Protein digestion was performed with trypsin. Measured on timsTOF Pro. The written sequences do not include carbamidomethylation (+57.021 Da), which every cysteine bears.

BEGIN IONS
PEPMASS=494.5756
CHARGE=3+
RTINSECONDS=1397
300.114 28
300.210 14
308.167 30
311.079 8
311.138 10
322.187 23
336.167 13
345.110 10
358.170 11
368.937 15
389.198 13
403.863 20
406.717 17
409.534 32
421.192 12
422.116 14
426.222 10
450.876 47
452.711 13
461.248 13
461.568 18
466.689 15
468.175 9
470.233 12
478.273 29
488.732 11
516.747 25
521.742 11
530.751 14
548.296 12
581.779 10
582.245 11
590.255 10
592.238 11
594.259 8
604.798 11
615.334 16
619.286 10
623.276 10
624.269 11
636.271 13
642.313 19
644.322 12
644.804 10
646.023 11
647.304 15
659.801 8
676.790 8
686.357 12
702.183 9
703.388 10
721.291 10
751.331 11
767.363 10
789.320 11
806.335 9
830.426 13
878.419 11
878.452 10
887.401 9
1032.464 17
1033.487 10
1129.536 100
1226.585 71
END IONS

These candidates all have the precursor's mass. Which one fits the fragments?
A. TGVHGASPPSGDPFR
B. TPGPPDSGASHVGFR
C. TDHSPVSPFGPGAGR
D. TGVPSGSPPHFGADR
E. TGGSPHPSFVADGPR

Option: B; peptide: TPGPPDSGASHVGFR. Ion matches (b and y): 1 for A, 9 for B, 0 for C, 0 for D and 0 for E.

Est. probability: 0.99
Fragment annotation: y2+ at 322.19, y4+ at 478.27, y5+ at 615.33, y5++ at 308.17, y8+ at 830.43, y10++ at 516.75, y11+ at 1129.54, y12+ at 1226.59, y12+++ at 409.53, y13++ at 642.31, y4-NH3+ at 461.25, y8-H2O++ at 406.72, y12-H2O++ at 604.80